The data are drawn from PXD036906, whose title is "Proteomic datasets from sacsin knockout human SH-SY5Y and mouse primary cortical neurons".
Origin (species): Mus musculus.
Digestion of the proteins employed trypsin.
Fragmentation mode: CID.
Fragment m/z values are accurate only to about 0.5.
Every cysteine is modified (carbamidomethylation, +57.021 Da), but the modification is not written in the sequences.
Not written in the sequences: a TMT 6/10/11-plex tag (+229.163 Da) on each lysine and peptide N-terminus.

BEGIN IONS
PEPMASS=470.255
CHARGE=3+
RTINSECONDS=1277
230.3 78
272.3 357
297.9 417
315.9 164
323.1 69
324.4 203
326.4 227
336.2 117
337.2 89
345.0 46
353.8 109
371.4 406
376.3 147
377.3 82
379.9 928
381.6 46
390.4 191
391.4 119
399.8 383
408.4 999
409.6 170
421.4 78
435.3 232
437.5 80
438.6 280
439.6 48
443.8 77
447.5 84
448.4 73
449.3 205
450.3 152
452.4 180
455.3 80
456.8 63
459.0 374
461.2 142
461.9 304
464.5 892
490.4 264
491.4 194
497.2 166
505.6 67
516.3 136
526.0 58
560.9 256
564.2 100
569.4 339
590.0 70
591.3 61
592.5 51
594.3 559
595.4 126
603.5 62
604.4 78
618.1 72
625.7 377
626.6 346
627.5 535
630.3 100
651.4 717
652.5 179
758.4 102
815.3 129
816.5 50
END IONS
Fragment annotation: 272.3 is y2 +PR; 497.2 is y4 +PQ; 594.3 is y5 +P; 297.9 is y5++; 651.4 is y6 +G; 326.4 is y6++; 390.4 is y7++ +Q; 447.5 is y8++ +N; 516.3 is b3 +ASQ; 630.3 is b4 +N; 758.4 is b5 +Q; 379.9 is b5++; 815.3 is b6 +G; 408.4 is b6++; 456.8 is b7++ +P; 569.4 is b9++ +PQ; 618.1 is b10++ +P; 464.5 is parent-H2O+++; 595.4 is y5 13C; 652.5 is y6 13C; 816.5 is b6 13C
Plausible peptides:
1. ASQNQGPPQPR - 0.99
Modified residues: only the fixed ones
Elemental formula: C56[13C]4H98N19[15N]O19
Calculated monoisotopic mass: 1407.7422 Da
Cleavages seen: 7 of 10
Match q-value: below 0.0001
Species: Mus musculus
Observed mass: 1407.743 Da
Order taken from the database: A1-Q3, P8-Q9